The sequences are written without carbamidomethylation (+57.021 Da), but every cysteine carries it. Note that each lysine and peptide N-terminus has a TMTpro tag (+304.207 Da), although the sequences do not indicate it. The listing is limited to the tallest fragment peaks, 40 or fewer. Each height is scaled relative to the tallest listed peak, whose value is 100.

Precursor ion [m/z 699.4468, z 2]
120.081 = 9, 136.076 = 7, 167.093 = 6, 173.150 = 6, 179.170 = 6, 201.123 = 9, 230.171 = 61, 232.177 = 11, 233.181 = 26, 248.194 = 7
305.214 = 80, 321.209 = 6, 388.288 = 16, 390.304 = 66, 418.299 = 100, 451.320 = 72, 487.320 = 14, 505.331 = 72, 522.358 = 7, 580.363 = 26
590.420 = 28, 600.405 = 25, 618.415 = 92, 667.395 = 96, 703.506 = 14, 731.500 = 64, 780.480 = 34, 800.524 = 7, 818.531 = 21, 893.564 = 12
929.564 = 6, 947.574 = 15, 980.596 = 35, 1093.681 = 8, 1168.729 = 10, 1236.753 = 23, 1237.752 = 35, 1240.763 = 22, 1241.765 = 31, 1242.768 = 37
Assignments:
  451.320 y1
  580.363 y2
  667.395 y3
  780.480 y4
  893.564 y5
  980.596 y6
  418.299 b1
  505.331 b2
  618.415 b3
  731.500 b4
  818.531 b5
  947.574 b6
  487.320 b2-H2O
  600.405 b3-H2O
  800.524 b5-H2O
  929.564 b6-H2O
  390.304 a1
  590.420 a3
  703.506 a4
  201.123 int(SL)
  305.214 intact tag
Suggested sequence: ISLISEK (confidence 85%) or LSLLSEK (confidence 5%) or ISLLSEK (confidence 5%)
Modifications: only the fixed ones
Intensity explained: 73%
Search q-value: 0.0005
Order not fixed by the main ion series: none

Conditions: Species: Homo sapiens. Recorded for this sample: strain: HEK293; material: cells; fraction: 18. The protein sample was treated with trypsin for digestion. Fragmentation was carried out by HCD, with Q Exactive as the instrument.